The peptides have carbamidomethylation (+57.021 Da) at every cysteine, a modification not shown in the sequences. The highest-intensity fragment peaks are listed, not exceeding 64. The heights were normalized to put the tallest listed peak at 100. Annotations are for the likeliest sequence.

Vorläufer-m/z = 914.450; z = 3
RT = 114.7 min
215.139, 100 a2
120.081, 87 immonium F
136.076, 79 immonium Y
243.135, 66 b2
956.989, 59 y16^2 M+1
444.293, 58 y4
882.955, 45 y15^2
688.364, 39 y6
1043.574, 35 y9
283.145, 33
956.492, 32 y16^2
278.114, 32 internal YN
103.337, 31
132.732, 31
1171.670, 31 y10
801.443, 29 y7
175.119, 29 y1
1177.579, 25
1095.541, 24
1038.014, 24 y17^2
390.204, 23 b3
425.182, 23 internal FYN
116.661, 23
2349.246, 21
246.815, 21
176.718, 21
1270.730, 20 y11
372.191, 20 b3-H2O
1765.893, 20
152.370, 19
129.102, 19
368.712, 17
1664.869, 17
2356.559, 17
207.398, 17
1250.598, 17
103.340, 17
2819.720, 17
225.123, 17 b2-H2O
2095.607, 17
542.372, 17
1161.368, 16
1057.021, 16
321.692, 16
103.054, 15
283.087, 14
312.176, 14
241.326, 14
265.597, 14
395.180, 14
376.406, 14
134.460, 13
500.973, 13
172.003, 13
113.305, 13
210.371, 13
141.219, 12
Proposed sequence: ELFYNYFTYDDVKELIEDGVIR [very strong]
Formula: C128H185N27O40; Calculated mass: 2740.3272 Da; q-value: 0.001; Neutral mass: 2740.328 Da; Order not shown by the fragments: E1-L2, Y4-N5, T8-D11, E14-L15, E17-D18, G19-I21

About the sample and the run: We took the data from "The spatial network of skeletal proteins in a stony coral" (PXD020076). The sample was taken from Stylophora pistillata. Sample conditions: material: skeleton (cleaned skeletal powder); treatment: BS3 cross-linking; extract: EDTA-soluble skeletal organic matrix. Digestion of the proteins employed trypsin. For these measurements the instrument was Q Exactive HF.